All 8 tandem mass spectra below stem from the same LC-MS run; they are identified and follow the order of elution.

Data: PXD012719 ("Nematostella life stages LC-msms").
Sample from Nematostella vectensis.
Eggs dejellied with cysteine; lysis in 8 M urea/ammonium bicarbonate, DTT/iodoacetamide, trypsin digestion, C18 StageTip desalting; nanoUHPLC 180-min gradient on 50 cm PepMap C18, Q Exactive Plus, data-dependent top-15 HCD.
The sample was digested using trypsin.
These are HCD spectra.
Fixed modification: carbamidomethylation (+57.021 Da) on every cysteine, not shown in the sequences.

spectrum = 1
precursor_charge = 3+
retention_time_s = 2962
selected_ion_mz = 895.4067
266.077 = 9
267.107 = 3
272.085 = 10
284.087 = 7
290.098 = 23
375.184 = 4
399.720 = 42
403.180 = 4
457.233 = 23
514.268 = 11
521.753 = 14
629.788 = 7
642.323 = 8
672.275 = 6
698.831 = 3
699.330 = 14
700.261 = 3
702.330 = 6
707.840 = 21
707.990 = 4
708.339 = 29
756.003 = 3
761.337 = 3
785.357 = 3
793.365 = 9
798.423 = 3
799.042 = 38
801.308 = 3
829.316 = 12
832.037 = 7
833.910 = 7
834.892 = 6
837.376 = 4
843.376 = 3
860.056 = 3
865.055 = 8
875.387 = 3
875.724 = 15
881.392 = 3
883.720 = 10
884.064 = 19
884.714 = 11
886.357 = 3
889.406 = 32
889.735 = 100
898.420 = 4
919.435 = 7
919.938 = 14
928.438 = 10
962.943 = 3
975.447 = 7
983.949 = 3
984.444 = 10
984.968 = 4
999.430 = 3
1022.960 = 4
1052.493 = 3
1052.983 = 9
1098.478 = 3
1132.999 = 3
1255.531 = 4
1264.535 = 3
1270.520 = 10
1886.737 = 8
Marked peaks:
* 514.268 = y4
* 642.323 = y5 +Q
* 798.423 = y6 +R
* 399.720 = y6^2
* 457.233 = y7^2 +N(+0.98)
* 521.753 = y8^2 +E
* 629.788 = y10^2 +SE
* 707.840 = y11^2 +R
* 928.438 = y16^2
* 799.042 = y20^3
* 837.376 = y21^3 +D
* 290.098 = b3 +SSD
* 403.180 = b4 +L
* 700.261 = b6 +CH
* 829.316 = b7 +E
* 999.430 = b9 +GI
* 1098.478 = b10 +V
* 1270.520 = b12 +GD
* 1886.737 = b17
* 1255.531 = b22^2
* 698.831 = y11-18^2
* 699.330 = y11-17^2
* 785.357 = y13-17^2
* 834.892 = y14-17^2
* 919.435 = y16-18^2
* 919.938 = y16-17^2
* 983.949 = y17-18^2
* 984.444 = y17-17^2
* 1052.493 = y18-18^2
* 1052.983 = y18-17^2
* 1132.999 = y19-17^2
* 272.085 = b3-18
* 375.184 = a4
* 672.275 = a6
* 889.406 = parent-18^3
* 889.735 = parent-17^3
* 267.107 = internal HE
* 708.339 = y11^2 iso1
Assignment: SSDLCHEGIVGDRSEEN(+0.98)RQPQNR, high
Formula: C105H170N38O43S
Mass error: -0.8 ppm

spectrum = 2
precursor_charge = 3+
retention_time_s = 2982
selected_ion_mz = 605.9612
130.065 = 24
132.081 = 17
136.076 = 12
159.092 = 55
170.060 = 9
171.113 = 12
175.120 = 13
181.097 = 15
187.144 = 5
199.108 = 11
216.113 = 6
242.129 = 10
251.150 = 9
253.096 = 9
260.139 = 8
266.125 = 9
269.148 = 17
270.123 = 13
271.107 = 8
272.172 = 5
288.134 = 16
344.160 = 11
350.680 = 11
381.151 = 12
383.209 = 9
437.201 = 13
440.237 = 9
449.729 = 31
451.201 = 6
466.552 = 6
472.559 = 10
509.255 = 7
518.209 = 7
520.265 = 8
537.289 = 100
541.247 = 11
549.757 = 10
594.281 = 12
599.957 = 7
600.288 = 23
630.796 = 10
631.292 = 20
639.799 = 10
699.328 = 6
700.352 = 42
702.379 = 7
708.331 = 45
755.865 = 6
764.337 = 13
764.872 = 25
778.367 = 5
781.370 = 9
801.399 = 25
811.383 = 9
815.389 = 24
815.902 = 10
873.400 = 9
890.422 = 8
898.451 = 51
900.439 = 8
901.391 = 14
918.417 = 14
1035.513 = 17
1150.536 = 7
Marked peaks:
* 175.120 = y1 +R
* 440.237 = y4 +GHA
* 537.289 = y5 +P
* 269.148 = y5^2
* 700.352 = y6 +Y
* 350.680 = y6^2
* 801.399 = y7 +T
* 898.451 = y8 +P
* 449.729 = y8^2
* 1035.513 = y9 +H
* 1150.536 = y10 +D
* 639.799 = y11^2 +Q
* 708.331 = y12^2 +H
* 472.559 = y12^3
* 764.872 = y13^2 +I
* 815.389 = y14^2 +T
* 288.134 = b2 +WT
* 781.370 = b6
* 918.417 = b7 +H
* 509.255 = y9-18^2
* 630.796 = y11-18^2
* 699.328 = y12-18^2
* 755.865 = y13-18^2
* 270.123 = b2-18
* 520.265 = b4-18
* 764.337 = b6-17
* 901.391 = b7-17
* 451.201 = b7-17^2
* 549.757 = b9-18^2
* 631.292 = b10-18^2
* 260.139 = a2
* 890.422 = a7
* 599.957 = parent-18^3
* 600.288 = parent-17^3
* 171.113 = internal PT-28
* 181.097 = internal PT-18
* 199.108 = internal PT
* 251.150 = internal IH
* 266.125 = internal HQ
* 381.151 = internal HQD
* 518.209 = internal HQDH
* 136.076 = Imm-Y
* 159.092 = Imm-W
Assignment: WTIHQDHPTYPGHAR, high
Formula: C82H114N26O22
Mass error: +0.9 ppm

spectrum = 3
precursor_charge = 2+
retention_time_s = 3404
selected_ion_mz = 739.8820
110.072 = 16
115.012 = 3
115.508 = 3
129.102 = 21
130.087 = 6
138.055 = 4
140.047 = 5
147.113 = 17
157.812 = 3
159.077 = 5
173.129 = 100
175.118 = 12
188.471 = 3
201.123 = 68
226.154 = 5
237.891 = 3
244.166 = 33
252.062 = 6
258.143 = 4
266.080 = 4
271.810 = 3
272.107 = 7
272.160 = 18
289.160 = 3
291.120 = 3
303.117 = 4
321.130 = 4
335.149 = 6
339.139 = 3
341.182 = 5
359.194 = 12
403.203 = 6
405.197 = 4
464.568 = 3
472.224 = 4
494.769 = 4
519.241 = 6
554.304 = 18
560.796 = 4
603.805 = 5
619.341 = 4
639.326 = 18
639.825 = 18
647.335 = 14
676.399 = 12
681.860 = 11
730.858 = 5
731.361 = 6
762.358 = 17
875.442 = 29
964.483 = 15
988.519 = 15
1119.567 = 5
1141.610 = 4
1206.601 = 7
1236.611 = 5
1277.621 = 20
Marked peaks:
* 147.113 = y1 +K
* 405.197 = y3 +EE
* 519.241 = y4 +N
* 647.335 = y5 +K
* 762.358 = y6 +D
* 875.442 = y7 +I
* 988.519 = y8 +I
* 494.769 = y8^2
* 1119.567 = y9 +M
* 1206.601 = y10 +S
* 603.805 = y10^2
* 1277.621 = y11 +A
* 639.326 = y11^2
* 201.123 = b2 +TV
* 272.160 = b3 +A
* 359.194 = b4 +S
* 129.102 = y1-18
* 130.087 = y1-17
* 258.143 = y2-18
* 341.182 = b4-18
* 472.224 = b5-18
* 173.129 = a2
* 244.166 = a3
* 730.858 = parent-17^2
* 159.077 = internal AS
* 403.203 = internal ASMI
* 639.825 = y11^2 iso1
* 731.361 = parent-17^2 iso1
Assignment: TVASMIIDKNEEK at M+1, high
Formula: C62H108N16O23S

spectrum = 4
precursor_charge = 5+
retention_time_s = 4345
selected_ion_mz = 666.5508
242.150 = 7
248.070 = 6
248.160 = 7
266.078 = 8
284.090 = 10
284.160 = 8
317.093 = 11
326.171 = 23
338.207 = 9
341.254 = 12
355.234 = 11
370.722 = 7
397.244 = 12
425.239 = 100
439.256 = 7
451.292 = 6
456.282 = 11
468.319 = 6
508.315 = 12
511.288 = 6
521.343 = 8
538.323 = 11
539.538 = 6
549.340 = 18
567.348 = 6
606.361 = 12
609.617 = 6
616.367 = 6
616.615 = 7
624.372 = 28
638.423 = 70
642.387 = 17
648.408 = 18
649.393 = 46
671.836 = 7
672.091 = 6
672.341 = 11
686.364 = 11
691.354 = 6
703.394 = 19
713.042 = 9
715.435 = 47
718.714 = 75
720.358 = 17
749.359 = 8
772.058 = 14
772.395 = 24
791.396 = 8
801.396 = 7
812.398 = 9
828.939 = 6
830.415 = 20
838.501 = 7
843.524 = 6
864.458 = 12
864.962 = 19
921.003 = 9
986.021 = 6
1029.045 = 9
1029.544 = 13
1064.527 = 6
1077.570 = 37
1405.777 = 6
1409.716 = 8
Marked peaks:
* 248.160 = y2 +TK
* 715.435 = y7
* 843.524 = y8 +K
* 1405.777 = y13
* 703.394 = y13^2
* 828.939 = y15^2 +NH
* 864.458 = y16^2 +A
* 921.003 = y17^2 +L
* 1029.045 = y19^2 +SE
* 686.364 = y19^3
* 1077.570 = y20^2 +P
* 718.714 = y20^3
* 772.058 = y21^3 +C
* 242.150 = b2 +QL
* 355.234 = b3 +L
* 468.319 = b4 +L
* 642.387 = b6 +SS
* 838.501 = b8 +PV
* 338.207 = b3-17
* 451.292 = b4-17
* 538.323 = b5-17
* 624.372 = b6-18
* 284.160 = internal SPV
* 691.354 = internal PEAQHK
* 772.395 = y21^3 iso1
* 864.962 = y16^2 iso1
* 1029.544 = y19^2 iso1
Assignment: QLLLSSPVSSCPSELANHPEAQHKPGTVLTK at M+3, high
Formula: C144H237N41O47S

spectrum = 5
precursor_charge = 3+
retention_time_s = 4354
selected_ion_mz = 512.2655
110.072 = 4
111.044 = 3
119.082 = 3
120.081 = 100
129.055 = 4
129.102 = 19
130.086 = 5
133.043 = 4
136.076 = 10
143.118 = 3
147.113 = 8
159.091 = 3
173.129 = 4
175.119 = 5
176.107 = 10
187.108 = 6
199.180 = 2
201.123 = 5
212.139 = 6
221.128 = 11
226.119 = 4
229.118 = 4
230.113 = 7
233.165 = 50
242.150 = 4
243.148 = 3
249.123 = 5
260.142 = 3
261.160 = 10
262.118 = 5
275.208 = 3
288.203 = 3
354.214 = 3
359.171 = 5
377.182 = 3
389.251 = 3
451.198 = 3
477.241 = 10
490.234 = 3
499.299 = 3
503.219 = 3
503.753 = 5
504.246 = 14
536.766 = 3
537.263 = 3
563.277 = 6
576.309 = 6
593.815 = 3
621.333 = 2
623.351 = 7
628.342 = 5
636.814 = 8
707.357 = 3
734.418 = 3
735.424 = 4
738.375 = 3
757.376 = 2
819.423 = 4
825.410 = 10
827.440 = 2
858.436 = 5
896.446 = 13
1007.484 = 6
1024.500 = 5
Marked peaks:
* 147.113 = y1 +K
* 275.208 = y2 +K
* 389.251 = y3 +N
* 623.351 = y5 +SF
* 738.375 = y6 +D
* 825.410 = y7 +S
* 896.446 = y8 +A
* 1024.500 = y9 +Q
* 563.277 = y10^2 +T
* 636.814 = y11^2 +F
* 261.160 = b2 +FI
* 129.102 = y1-18
* 130.086 = y1-17
* 1007.484 = y9-17
* 503.753 = y9-18^2
* 504.246 = y9-17^2
* 243.148 = b2-18
* 233.165 = a2
* 221.128 = internal FT-28
* 230.113 = internal TQ
* 249.123 = internal FT
* 262.118 = internal FN
* 359.171 = internal FTQ-18
* 377.182 = internal FTQ
* 120.081 = Imm-F
Assignment: FIFTQASDSFNKK at M+2, high
Formula: C71H105N17O21

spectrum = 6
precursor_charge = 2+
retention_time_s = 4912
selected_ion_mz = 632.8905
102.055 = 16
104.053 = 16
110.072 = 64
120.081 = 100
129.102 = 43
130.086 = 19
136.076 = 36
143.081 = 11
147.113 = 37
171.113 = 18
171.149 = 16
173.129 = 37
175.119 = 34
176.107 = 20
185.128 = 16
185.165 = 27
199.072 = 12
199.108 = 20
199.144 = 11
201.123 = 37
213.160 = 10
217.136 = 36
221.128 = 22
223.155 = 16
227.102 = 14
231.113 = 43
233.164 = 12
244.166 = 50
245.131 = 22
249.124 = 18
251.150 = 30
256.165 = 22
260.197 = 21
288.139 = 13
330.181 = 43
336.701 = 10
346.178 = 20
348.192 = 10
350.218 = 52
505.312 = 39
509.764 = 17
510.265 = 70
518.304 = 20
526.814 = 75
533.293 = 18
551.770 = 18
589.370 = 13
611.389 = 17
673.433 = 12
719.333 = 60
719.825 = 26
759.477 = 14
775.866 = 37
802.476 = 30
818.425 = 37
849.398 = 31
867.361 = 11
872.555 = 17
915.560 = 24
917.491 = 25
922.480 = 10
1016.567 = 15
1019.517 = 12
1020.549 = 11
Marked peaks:
* 175.119 = y1 +R
* 673.433 = y5
* 802.476 = y6 +E
* 915.560 = y7 +L
* 526.814 = y8^2 +H
* 213.160 = b2 +VI
* 350.218 = b3 +H
* 518.304 = y8-17^2
* 185.165 = a2
* 102.055 = Imm-E
* 110.072 = Imm-H
Assignment: VIHLETLLK(+43.01)R, fairly high
Formula: C57H101N17O15
Mass error: +0.1 ppm

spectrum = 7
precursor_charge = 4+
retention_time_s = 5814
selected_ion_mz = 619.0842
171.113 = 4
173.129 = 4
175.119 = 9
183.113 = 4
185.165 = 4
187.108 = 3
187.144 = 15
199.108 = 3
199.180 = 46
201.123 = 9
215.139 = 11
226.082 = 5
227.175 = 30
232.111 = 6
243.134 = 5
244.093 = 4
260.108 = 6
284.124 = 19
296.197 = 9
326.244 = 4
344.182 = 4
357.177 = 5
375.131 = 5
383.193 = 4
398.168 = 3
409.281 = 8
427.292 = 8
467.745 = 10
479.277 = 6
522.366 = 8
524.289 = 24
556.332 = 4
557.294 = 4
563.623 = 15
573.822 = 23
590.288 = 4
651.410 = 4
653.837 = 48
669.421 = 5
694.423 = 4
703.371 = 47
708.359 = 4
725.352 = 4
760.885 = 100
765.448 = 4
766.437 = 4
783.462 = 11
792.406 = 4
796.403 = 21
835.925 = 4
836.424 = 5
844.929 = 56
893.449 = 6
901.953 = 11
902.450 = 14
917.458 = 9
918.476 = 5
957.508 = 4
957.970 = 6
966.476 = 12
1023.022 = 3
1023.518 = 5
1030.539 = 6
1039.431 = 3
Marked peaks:
* 175.119 = y1 +R
* 467.745 = y8^2
* 524.289 = y9^2 +I
* 573.822 = y10^2 +V
* 653.837 = y11^2 +C
* 703.371 = y12^2 +V
* 760.885 = y13^2 +D
* 796.403 = y14^2 +A
* 844.929 = y15^2 +P
* 563.623 = y15^3
* 901.953 = y16^2 +N
* 966.476 = y17^2 +E
* 1023.022 = y18^2 +I
* 227.175 = b2 +II
* 326.244 = b3 +V
* 427.292 = b4 +T
* 669.421 = b6 +IE
* 783.462 = b7 +N
* 917.458 = y8-17
* 1030.539 = y9-17
* 835.925 = y15-18^2
* 836.424 = y15-17^2
* 409.281 = b4-18
* 522.366 = b5-18
* 651.410 = b6-18
* 765.448 = b7-18
* 766.437 = b7-17
* 199.180 = a2
* 173.129 = internal VT-28
* 183.113 = internal VT-18
* 187.144 = internal TI-28
* 201.123 = internal VT
* 215.139 = internal TI
* 226.082 = internal EN-18
* 232.111 = internal VC-28
* 243.134 = internal IE
* 244.093 = internal EN
* 260.108 = internal VC
* 284.124 = internal PAD
* 344.182 = internal TIE
* 357.177 = internal IEN
* 375.131 = internal DVC
* 383.193 = internal PADV
* 398.168 = internal NPAD
* 902.450 = y16^2 iso1
* 1023.518 = y18^2 iso1
Assignment: IIVTIENPADVCVISARPYGQR at M+2, high
Formula: C108H179N31O33S

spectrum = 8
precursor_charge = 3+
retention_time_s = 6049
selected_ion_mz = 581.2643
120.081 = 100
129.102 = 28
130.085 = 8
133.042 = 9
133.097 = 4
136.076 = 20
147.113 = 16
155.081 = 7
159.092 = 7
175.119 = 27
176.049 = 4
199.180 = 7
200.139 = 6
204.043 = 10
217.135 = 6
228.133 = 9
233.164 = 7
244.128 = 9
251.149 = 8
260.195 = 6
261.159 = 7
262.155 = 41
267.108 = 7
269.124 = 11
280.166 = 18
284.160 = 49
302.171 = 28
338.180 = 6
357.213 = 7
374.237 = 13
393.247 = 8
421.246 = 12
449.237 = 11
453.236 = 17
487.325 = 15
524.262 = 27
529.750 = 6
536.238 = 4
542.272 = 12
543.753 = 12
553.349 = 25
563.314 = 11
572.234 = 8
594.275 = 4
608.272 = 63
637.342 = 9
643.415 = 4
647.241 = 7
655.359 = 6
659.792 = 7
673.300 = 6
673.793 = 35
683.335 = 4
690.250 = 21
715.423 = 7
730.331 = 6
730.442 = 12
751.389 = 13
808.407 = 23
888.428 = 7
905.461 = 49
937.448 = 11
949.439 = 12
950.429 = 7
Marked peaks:
* 175.119 = y1 +R
* 338.180 = y2 +Y
* 524.262 = y3 +W
* 637.342 = y4 +L
* 751.389 = y5 +N
* 808.407 = y6 +G
* 905.461 = y7 +P
* 453.236 = y7^2
* 204.043 = b1 +(+43.01)-C
* 690.250 = b5
* 888.428 = y7-17
* 176.049 = a1
* 269.124 = internal PGN
* 120.081 = Imm-F
* 133.042 = Imm-C(cam)
* 136.076 = Imm-Y
* 159.092 = Imm-W
Assignment: (+43.01)-CDKNEFPGNLWYR, fairly high
Formula: C77H108N22O23S
Mass error: +1.9 ppm